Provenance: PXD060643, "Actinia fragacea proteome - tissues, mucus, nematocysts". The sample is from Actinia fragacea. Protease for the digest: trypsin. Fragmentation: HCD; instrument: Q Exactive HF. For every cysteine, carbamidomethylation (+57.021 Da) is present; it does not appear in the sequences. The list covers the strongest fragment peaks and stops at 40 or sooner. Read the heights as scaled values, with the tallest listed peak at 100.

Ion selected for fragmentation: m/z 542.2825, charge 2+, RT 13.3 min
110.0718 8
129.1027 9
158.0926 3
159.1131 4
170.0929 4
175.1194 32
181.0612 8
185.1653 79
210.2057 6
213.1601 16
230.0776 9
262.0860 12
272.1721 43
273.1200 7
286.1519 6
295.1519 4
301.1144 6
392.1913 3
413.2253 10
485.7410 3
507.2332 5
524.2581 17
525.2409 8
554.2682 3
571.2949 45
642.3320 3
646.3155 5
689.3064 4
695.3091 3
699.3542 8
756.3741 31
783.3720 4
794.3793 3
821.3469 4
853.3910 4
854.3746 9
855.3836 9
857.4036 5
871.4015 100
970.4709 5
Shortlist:
1) LVN(+0.98)GGAPNQGR	very high
Elemental formula: C44H74N16O16 | Calculated mass: 1082.5469 Da
Assigned peaks:
110.0718 8 unknown
129.1027 9 unknown
158.0926 3 y1-NH3
159.1131 4 unknown
170.0929 4 unknown
175.1194 32 y1
181.0612 8 unknown
185.1653 79 a2
210.2057 6 unknown
213.1601 16 b2
230.0776 9 internal N(+0.98)GG
262.0860 12 unknown
272.1721 43 unknown
273.1200 7 unknown
286.1519 6 y5++
295.1519 4 unknown
301.1144 6 internal N(+0.98)GGA
392.1913 3 unknown
413.2253 10 unknown
485.7410 3 y10++
507.2332 5 unknown
524.2581 17 unknown
525.2409 8 unknown
554.2682 3 y5-NH3
571.2949 45 y5
642.3320 3 y6
646.3155 5 unknown
689.3064 4 unknown
695.3091 3 unknown
699.3542 8 y7
756.3741 31 y8
783.3720 4 unknown
794.3793 3 unknown
821.3469 4 unknown
853.3910 4 unknown
854.3746 9 y9-NH3
855.3836 9 y9-NH3 isotope
857.4036 5 unknown
871.4015 100 y9
970.4709 5 y10